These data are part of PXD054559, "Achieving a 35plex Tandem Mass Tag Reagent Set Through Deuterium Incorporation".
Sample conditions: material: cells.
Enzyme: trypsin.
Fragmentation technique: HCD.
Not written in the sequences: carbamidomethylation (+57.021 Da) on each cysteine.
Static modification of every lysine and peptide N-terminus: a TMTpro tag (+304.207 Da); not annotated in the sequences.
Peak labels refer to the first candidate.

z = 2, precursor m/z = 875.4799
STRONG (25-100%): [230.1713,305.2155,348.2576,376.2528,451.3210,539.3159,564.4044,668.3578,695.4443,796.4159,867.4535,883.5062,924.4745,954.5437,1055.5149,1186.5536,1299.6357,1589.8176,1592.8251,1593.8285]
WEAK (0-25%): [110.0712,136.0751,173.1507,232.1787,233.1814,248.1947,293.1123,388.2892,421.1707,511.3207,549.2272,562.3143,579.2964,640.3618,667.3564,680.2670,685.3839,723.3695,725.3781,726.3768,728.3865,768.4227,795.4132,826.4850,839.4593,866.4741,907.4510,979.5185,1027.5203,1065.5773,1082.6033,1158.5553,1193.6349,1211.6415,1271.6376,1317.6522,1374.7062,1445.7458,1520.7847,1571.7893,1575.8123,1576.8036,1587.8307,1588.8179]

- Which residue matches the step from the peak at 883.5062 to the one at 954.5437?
  For a gap of 71.0375, the match is alanine (A), with residue mass 71.0371.

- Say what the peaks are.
  451.3210 y1; 376.2528 b1; 796.4159 b4; 668.3578 b3; 924.4745 b6; 1055.5149 b7; 883.5062 y5; 867.4535 b5; 539.3159 b2; 564.4044 y2; 1186.5536 b8; 695.4443 y3; 305.2155 cleaved tag; 954.5437 y6; 348.2576 a1; 1299.6357 b9; 1027.5203 a7; 1082.6033 y7; 826.4850 y4; 768.4227 a4; 640.3618 a3; 511.3207 a2; 1211.6415 y8; 1374.7062 y9; 1065.5773 y7-NH3; 839.4593 a5; 1158.5553 a8; 293.1123 YE internal; 421.1707 YEQ internal; 866.4741 precursor-H2O²⁺; 136.0751 imm. Y; 1271.6376 a9; 907.4510 b6-NH3; 1193.6349 y8-H2O

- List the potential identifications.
  AYEQAGMMLK
Match confidence: confident, 99%

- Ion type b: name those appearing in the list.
  b1, b2, b3, b4, b5, b6, b7, b8 and b9.

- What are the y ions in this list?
  y1, y2, y3, y4, y5, y6, y7, y8 and y9.

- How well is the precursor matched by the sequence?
  Calculation gives m/z 875.4798, hence an error of +0.1 ppm.